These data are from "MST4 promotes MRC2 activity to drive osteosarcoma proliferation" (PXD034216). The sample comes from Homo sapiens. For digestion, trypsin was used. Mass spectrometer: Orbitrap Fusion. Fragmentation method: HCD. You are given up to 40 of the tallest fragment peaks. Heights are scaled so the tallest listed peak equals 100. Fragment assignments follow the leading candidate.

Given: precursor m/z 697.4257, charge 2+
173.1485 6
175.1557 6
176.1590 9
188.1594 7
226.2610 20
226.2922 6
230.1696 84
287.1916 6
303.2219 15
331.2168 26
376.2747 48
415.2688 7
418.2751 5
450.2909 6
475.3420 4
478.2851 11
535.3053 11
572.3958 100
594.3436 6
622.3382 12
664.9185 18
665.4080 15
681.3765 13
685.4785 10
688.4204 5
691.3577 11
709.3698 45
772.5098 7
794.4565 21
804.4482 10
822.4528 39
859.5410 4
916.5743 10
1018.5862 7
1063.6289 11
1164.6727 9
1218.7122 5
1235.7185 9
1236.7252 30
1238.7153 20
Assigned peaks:
  376.2747 y1
  475.3420 y2
  572.3958 y3
  685.4785 y4
  772.5098 y5
  859.5410 y6
  1063.6289 y8
  331.2168 b1
  478.2851 b2
  535.3053 b3
  622.3382 b4
  709.3698 b5
  822.4528 b6
  691.3577 b5-H2O
  804.4482 b6-H2O
  303.2219 a1
  450.2909 a2
  594.3436 a4
  681.3765 a5
  794.4565 a6
  688.4204 precursor-H2O(2+)
  230.1696 intact tag
Interpretation: [TMT6plex]-TFGSSLPVK[TMT6plex]
Estimated probability: 0.99
Runners-up: nothing close
Mods: a TMT 6/10/11-plex tag on the N-terminus and a TMT 6/10/11-plex tag on K9
Calculated monoisotopic mass: 1392.8382 Da
Mass error: -1.0 ppm
Intensity explained: 72%
Bond coverage: 8 of 8
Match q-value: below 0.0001
Protein: Nuclear pore complex protein Nup133 (NUP133, Q8WUM0)
Location: 83-91
Precursor neutral mass: 1392.837 Da